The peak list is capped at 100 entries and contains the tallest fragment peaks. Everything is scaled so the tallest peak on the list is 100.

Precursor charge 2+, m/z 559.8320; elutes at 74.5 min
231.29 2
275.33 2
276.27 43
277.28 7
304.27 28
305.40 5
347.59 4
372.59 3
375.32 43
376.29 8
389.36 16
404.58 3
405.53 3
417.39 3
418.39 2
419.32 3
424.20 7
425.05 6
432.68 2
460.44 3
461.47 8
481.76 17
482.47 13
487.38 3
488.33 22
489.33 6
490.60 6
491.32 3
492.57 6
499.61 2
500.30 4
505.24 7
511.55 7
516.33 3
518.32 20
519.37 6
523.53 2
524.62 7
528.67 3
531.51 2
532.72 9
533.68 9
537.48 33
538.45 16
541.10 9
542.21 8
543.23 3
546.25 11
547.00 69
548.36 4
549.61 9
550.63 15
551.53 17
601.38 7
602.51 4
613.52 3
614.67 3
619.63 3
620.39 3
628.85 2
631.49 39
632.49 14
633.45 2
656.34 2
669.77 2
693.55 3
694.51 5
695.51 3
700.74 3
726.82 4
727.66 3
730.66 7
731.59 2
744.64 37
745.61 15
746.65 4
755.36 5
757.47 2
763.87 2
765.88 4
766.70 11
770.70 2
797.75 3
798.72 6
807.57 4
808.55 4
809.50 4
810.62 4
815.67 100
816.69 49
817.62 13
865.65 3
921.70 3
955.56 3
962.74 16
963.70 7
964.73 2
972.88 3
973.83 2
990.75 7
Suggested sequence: (+57.02)-VFAILENKK (very likely, 90%)
PTMs: carbamidomethylation on the N-terminus; Elemental formula: C52H87N13O14; Error: -0.1 ppm; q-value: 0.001; Organism: Homo sapiens
Assigned peaks: {"275.33": "y2", "389.36": "y3", "518.32": "y4", "631.49": "y5", "744.64": "y6", "815.67": "y7", "962.74": "y8", "481.76": "y8++", "304.27": "b2", "375.32": "b3", "488.33": "b4", "601.38": "b5", "730.66": "b6", "613.52": "y5-H2O", "276.27": "a2", "376.29": "b3 M+1", "489.33": "b4 M+1", "519.37": "y4 M+1", "632.49": "y5 M+1", "731.59": "b6 M+1", "745.61": "y6 M+1", "816.69": "y7 M+1", "963.70": "y8 M+1"}

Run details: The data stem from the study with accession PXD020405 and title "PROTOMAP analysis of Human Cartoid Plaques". The sample was sourced from Homo sapiens. Proteins were proteolysed with trypsin. Fragmentation by CID. Fragments were measured at unit resolution, so match them within 0.5 m/z.